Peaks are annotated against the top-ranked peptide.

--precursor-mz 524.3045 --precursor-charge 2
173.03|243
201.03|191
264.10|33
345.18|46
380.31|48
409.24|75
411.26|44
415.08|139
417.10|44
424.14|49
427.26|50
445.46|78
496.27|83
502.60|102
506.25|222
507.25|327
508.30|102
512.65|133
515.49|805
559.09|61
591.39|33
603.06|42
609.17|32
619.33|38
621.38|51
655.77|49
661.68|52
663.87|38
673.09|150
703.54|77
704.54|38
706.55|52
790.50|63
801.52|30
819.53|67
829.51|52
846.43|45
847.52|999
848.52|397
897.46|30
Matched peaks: y3 at 427.26 | y5 at 703.54 | y6 at 790.50 | y7 at 847.52 | b2 at 201.03 | b4 at 345.18 | b5 at 508.30 | b6 at 621.38 | b8 at 897.46 | y3-H2O at 409.24 | y7-H2O at 829.51 | a2 at 173.03 | precursor-H2O 2+ at 515.49 | y5 13C at 704.54 | y7 13C at 848.52
Suggested sequence: SLGSYLYLK[Label:2H(4)]
Match probability: 99%
PTMs: a SILAC label on K9
Mass error: -0.5 ppm
Intensity explained: 62%
Cleavages seen: 6 of 8
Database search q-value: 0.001
Protein's organism: Homo sapiens

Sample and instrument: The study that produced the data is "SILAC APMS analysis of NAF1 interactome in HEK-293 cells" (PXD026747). Source organism: Homo sapiens. Affinity purification of GFP-tagged H/ACA RNP proteins (NAF1, NHP2, GAR1) from inducible HEK293 cells with SILAC labelling against control cells without the tagged protein. The aim is to map the interactome and the assembly intermediates of box H/ACA RNPs. Sample conditions: strain: Flp-In T-REx 293; material: cells; time: 3 h induction. Cleavage enzyme: trypsin. The instrument used was LTQ Orbitrap Elite. Fragment m/z values are accurate only to about 0.5.